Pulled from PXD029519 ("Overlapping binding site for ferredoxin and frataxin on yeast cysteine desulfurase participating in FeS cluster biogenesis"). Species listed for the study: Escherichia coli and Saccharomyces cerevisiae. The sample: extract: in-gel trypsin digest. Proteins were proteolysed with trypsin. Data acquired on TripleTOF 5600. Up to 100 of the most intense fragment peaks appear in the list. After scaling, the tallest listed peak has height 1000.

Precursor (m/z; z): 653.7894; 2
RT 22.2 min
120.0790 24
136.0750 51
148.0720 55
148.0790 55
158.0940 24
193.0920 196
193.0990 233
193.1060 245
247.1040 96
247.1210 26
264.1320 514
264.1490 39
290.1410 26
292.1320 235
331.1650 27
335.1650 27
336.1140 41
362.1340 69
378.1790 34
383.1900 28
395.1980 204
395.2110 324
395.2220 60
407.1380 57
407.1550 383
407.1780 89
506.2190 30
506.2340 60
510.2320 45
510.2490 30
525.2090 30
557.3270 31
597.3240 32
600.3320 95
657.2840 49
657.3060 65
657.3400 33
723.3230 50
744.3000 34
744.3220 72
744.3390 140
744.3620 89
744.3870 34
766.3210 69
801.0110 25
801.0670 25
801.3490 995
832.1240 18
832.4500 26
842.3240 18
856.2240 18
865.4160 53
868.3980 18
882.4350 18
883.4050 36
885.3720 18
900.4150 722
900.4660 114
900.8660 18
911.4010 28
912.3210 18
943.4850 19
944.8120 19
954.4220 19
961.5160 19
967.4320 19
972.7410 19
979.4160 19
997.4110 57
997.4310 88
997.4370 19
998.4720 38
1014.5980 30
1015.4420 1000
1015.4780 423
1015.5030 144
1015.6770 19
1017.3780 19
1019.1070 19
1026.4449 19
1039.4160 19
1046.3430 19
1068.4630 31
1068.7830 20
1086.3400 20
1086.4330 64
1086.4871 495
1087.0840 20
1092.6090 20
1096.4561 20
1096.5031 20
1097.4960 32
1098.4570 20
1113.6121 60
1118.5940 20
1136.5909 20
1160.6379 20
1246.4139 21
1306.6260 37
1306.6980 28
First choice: [Carbamidomethyl]-YADVGSFDYGR
Confidence in the match: 80%
Not ruled out: none
Measured neutral mass: 1305.564 Da
Explained peaks:
immonium F 120.0790
immonium Y 136.0750
y1-NH3 158.0940
a1 193.0990
a2 264.1320
b2 292.1320
y3-NH3 378.1790
y3 395.1980
b3 407.1550
b4 506.2190
y4 510.2320
y5 657.3060
y6 744.3390
y7 801.3490
y8-NH3 883.4050
y8 900.4150
y9-H2O 997.4370
y9 1015.4420
y10-H2O 1068.4630
y10 1086.4871